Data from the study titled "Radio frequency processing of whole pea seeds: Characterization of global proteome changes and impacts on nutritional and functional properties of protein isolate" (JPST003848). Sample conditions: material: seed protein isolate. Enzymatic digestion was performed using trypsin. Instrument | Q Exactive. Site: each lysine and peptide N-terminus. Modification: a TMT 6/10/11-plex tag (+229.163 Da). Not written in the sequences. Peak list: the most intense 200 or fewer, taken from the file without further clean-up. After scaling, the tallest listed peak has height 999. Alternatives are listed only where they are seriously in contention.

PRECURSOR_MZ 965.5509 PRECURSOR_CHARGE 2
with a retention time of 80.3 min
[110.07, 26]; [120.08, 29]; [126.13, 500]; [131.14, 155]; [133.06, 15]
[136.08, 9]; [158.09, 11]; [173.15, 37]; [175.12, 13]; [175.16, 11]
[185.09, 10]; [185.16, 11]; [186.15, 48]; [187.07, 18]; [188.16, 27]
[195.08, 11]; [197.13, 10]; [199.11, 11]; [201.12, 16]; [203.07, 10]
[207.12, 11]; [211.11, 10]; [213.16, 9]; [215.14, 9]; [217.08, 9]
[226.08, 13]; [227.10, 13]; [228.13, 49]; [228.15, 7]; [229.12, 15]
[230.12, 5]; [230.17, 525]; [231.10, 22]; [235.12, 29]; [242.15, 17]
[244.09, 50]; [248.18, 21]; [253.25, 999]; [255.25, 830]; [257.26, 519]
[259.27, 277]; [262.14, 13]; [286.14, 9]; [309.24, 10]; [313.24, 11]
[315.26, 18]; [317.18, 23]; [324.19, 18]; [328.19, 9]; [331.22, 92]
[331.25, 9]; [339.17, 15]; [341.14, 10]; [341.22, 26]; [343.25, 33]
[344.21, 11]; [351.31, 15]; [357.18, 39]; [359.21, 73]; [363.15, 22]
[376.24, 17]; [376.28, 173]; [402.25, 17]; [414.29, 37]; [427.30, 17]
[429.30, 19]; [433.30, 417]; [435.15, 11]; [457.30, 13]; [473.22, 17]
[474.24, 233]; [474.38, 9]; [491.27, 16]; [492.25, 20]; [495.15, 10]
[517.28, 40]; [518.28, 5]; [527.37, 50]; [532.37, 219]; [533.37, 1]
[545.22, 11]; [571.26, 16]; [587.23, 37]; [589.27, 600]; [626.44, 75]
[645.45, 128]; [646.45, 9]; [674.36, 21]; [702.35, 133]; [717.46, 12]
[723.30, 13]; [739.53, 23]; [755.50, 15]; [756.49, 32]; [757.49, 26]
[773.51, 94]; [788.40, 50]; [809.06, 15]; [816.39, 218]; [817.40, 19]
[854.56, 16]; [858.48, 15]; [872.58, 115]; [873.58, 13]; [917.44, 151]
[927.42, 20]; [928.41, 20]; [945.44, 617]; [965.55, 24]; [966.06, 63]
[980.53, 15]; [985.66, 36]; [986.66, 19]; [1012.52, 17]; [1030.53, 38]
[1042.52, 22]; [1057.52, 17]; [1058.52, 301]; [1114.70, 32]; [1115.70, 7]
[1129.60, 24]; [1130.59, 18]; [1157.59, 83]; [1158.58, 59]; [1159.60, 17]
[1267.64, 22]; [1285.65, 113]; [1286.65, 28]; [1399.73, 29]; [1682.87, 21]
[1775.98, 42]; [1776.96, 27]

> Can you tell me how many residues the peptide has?
13 residues.

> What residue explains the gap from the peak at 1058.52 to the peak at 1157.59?
Gap 99.07: valine (V), residue mass 99.07.

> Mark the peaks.
376.28 y1 +K, 433.30 y2 +G, 532.37 y3 +V, 645.45 y4 +L, 773.51 y5 +Q, 872.58 y6 +V, 985.66 y7 +I, 1114.70 y8 +E, 359.21 b1 +E, 474.24 b2 +D, 589.27 b3 +D, 702.35 b4 +L, 816.39 b5 +N, 945.44 b6 +E, 1058.52 b7 +I, 1157.59 b8 +V, 1285.65 b9 +Q, 756.49 y5-NH3, 571.26 b3-H2O, 927.42 b6-H2O, 928.41 b6-NH3, 1267.64 b9-H2O, 331.22 a1, 674.36 a4, 788.40 a5, 917.44 a6, 1030.53 a7, 1129.60 a8, 965.55 precursor^2+, 185.16 int IV-CO, 201.12 int DL-CO, 213.16 int IV, 226.08 int NE-H2O, 228.13 int LN, 229.12 int DL, 242.15 int QL, 244.09 int NE, 339.17 int LNE-H2O, 341.22 int IVQ, 357.18 int LNE, 230.17 whole tag, 126.13 reporter ion, 131.14 reporter ion, 230.12 int DL 13C, 533.37 y3 13C, 646.45 y4 13C, 757.49 y5-NH3 13C, 817.40 b5 13C, 873.58 y6 13C, 986.66 y7 13C, 1115.70 y8 13C, 1286.65 b9 13C

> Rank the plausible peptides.
EDDLNEIVQLVGK (0.99)

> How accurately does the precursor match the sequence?
Calculated m/z: 965.5485; error: +2.5 ppm.

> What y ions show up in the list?
y1, y2, y3, y4, y5, y6, y7 and y8.

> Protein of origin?
V-type proton ATPase catalytic subunit A (KIW84_076861, A0A9D4VYX9, Pisum sativum), residues 489 to 501.

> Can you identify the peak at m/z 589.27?
The ion observed at m/z 589.27 is b3. It represents the first 3 residues (EDD), charge 1+.